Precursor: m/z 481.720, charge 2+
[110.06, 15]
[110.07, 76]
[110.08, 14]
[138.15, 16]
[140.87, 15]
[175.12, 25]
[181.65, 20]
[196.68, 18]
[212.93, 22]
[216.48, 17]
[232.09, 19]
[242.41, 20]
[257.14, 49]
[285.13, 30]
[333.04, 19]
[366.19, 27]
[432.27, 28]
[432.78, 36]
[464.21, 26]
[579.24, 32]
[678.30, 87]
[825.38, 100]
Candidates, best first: {"HFVDSSDR": "very strong, 99%"}
Bond coverage: 5 of 7
Measured neutral mass: 961.425 Da
Assigned peaks:
[110.06, 15] ?
[110.07, 76] imm. H
[110.08, 14] ?
[138.15, 16] ?
[140.87, 15] ?
[175.12, 25] y1
[181.65, 20] ?
[196.68, 18] ?
[212.93, 22] ?
[216.48, 17] ?
[232.09, 19] ?
[242.41, 20] ?
[257.14, 49] a2
[285.13, 30] b2
[333.04, 19] ?
[366.19, 27] b3-H2O
[432.27, 28] ?
[432.78, 36] ?
[464.21, 26] y4
[579.24, 32] y5
[678.30, 87] y6
[825.38, 100] y7

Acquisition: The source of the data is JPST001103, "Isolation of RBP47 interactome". Species: Arabidopsis thaliana. Recorded for this sample: material: leaf; extract: anti-GFP immunoprecipitate, on-bead tryptic digest. Peptides were generated by digestion with trypsin. Instrument = LTQ Orbitrap.